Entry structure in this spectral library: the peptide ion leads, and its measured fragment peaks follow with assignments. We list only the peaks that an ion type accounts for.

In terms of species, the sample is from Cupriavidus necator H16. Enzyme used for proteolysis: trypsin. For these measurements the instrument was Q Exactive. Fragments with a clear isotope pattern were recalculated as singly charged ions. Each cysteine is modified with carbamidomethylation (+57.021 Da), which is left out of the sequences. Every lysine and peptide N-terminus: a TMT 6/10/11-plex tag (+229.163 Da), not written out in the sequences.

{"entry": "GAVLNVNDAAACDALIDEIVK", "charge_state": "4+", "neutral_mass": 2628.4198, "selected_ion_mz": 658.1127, "mz": [102.056, 230.172, 376.278, 457.300, 475.346, 570.383, 588.431, 684.426, 717.472, 783.495, 832.498, 1012.568, 1083.601], "RelativeIntensity": [139, 844, 999, 435, 796, 315, 173, 703, 139, 316, 265, 265, 138], "label": ["immonium E", "whole tag", "y1+", "b3+", "y2+", "b4+", "y3+", "b5+", "y4+", "b6+", "y5+", "b8+", "b9+"]}
Est. probability: 99%

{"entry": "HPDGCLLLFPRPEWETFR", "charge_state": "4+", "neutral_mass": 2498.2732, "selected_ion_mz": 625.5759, "mz": [102.056, 110.072, 112.088, 120.082, 133.044, 158.093, 159.092, 175.120, 185.093, 199.181, 213.088, 227.103, 227.176, 230.171, 254.164, 290.159, 305.163, 339.236, 367.231, 423.236, 579.309, 636.333, 738.357, 768.368, 796.362, 881.451, 909.449, 964.453, 1200.574, 1217.608, 1364.678, 1477.764, 1590.847, 1703.926, 1920.972], "RelativeIntensity": [70, 146, 90, 679, 146, 102, 120, 434, 66, 195, 137, 70, 161, 708, 105, 267, 94, 221, 878, 112, 131, 438, 121, 999, 846, 198, 199, 335, 176, 360, 447, 995, 663, 250, 138], "label": ["immonium E", "immonium H", "immonium R-NH3", "immonium F", "immonium C(cam)", "y1-NH3+", "immonium W", "y1+", "internal-PD-CO", "internal-LL-CO", "internal-PD", "internal-PE", "internal-LL", "whole tag", "internal-PR", "b3++", "y2-NH3+", "a1+", "b1+", "y3+", "b3+", "b4+", "y5+", "a5+", "b5+", "a6+", "b6+", "y7+", "y9-NH3+", "y9+", "y10+", "y11+", "y12+", "y13+", "y15+"]}
Est. probability: 99%

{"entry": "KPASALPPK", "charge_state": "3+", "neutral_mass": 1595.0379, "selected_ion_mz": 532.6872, "mz": [230.171, 327.168, 376.277, 473.332, 559.436, 570.384, 587.430, 727.527, 755.521, 814.559, 842.554, 885.596, 913.591, 998.679, 1009.622, 1026.674], "RelativeIntensity": [949, 64, 999, 620, 206, 819, 280, 62, 101, 131, 453, 505, 791, 286, 56, 469], "label": ["whole tag", "internal-PASA", "y1+", "y2+", "a1+", "y3+", "b1+", "a3+", "b3+", "a4+", "b4+", "a5+", "b5+", "a6+", "y8+", "b6+"]}
Est. probability: 99%

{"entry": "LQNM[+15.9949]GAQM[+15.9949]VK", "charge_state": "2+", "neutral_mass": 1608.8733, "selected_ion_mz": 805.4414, "mz": [101.072, 230.172, 315.261, 343.257, 376.278, 443.321, 471.315, 475.347, 557.363, 558.385, 585.360, 686.443, 725.420, 796.451, 814.501, 924.513, 1609.884], "RelativeIntensity": [86, 999, 210, 289, 553, 71, 197, 186, 210, 70, 174, 44, 46, 78, 90, 67, 342], "label": ["immonium Q", "whole tag", "a1+", "b1+", "y1+", "a2+", "b2+", "y2+", "a3+", "y3-CH4SO+", "b3+", "y4-CH4SO+", "b5-CH4SO+", "b6-CH4SO+", "y6-CH4SO+", "b7-CH4SO+", "p+"]}
Est. probability: 99%

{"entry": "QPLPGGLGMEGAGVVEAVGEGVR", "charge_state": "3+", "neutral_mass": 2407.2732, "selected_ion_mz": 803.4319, "mz": [102.056, 104.054, 155.083, 157.098, 158.093, 161.075, 175.120, 186.088, 187.072, 189.070, 201.125, 212.104, 229.120, 230.171, 244.094, 257.162, 261.092, 300.157, 318.113, 331.209, 358.231, 382.210, 455.284, 460.253, 517.275, 540.372, 568.368, 616.343, 687.380, 722.442, 779.464, 816.422, 864.555, 892.548, 915.492, 949.569, 1014.561, 1071.582, 1080.611, 1142.617, 1199.639, 1209.652, 1248.668, 1266.673, 1328.682], "RelativeIntensity": [117, 337, 64, 62, 88, 97, 392, 61, 103, 105, 86, 152, 75, 575, 65, 109, 77, 74, 108, 231, 442, 121, 83, 65, 221, 190, 924, 133, 301, 98, 608, 319, 75, 433, 598, 999, 106, 445, 160, 68, 272, 83, 87, 83, 101], "label": ["immonium E", "immonium M", "internal-PG", "internal-GV", "y1-NH3+", "internal-GM-CO", "y1+", "internal-GAG", "internal-EG", "internal-GM", "internal-VE-CO", "internal-PGG", "internal-VE", "whole tag", "internal-GEG", "y2-NH3+", "internal-ME", "internal-VEA", "internal-GME", "y3+", "b1+", "internal-PGGLG", "b2+", "y4+", "y5+", "a3+", "b3+", "y6+", "y7+", "b5+", "b6+", "y8+", "a7+", "b7+", "y9+", "b8+", "y10+", "y11+", "b9+", "y12+", "y13+", "b10+", "b11-H2O+", "b11+", "y14+"]}
Est. probability: 99%

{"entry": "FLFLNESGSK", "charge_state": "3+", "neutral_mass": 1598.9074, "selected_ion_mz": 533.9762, "mz": [102.056, 117.067, 120.082, 145.062, 216.099, 226.084, 228.136, 230.172, 232.159, 244.095, 295.181, 349.246, 376.278, 377.241, 462.331, 463.310, 490.326, 502.320, 520.332, 607.364, 609.399, 637.394, 718.397, 722.483, 736.406, 750.478, 864.522], "RelativeIntensity": [181, 42, 416, 56, 39, 93, 72, 690, 43, 83, 37, 81, 460, 318, 94, 226, 668, 108, 495, 364, 150, 999, 51, 42, 66, 290, 175], "label": ["immonium E", "internal-SG-CO", "immonium F", "internal-SG", "internal-NE-CO", "internal-NE-H2O", "internal-LN", "whole tag", "y2++", "internal-NE", "y4-H2O++", "a1+", "y1+", "b1+", "a2+", "y2+", "b2+", "y3-H2O+", "y3+", "y4+", "a3+", "b3+", "y5-H2O+", "a4+", "y5+", "b4+", "b5+"]}
Est. probability: 99%